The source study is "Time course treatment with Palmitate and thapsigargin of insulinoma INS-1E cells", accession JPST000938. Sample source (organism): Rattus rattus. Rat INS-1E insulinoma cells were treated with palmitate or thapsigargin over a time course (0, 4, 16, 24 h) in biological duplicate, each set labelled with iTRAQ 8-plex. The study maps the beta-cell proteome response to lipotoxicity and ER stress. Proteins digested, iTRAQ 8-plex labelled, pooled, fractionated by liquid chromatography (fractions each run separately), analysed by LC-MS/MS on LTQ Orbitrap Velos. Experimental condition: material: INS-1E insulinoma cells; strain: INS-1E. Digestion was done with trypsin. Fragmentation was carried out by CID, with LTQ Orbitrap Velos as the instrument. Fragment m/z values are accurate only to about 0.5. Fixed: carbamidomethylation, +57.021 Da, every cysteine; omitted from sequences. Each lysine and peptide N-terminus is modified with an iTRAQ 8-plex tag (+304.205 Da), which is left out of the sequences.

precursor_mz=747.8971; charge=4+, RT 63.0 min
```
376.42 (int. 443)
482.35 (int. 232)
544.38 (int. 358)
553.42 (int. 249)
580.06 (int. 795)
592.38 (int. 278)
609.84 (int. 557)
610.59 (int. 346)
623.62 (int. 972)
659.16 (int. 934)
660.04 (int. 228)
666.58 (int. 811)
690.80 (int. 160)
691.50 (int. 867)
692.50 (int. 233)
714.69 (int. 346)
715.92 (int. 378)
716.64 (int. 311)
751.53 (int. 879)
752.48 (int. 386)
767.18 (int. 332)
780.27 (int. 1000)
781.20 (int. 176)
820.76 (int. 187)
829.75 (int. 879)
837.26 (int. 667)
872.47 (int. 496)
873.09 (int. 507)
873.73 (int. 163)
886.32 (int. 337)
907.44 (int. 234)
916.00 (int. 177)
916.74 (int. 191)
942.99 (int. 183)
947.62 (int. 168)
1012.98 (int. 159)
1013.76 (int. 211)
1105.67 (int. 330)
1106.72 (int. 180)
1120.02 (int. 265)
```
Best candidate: TADVPTSELLVNQASPNPVPGDGLHR (probable, 90%)
Precursor error: -0.9 ppm
Intensity explained: 69%
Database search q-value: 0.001
Neutral mass: 2987.559 Da
Residues the ladder does not order: T1-D3, P5-E8, N12-Q13, P16-N17, P18-V19, P20-D22, G23-R26
Fragment assignments:
482.35	y(4)
751.53	y(7)
376.42	y(7) 2+
947.62	y(9)
580.06	y(11) 2+
623.62	y(12) 2+
659.16	y(13) 2+
780.27	y(15) 2+
829.75	y(16) 2+
886.32	y(17) 2+
942.99	y(18) 2+
767.18	y(22) 3+
592.38	b(3)
691.50	b(4)
1105.67	b(8)
837.26	b(13) 2+
872.47	b(14) 2+
916.00	b(15) 2+
1120.02	b(19) 2+
820.76	y(16)-H2O 2+
553.42	y(16) 3+ or b(8) 2+
692.50	b(4) isotope
752.48	y(7) isotope
1106.72	b(8) isotope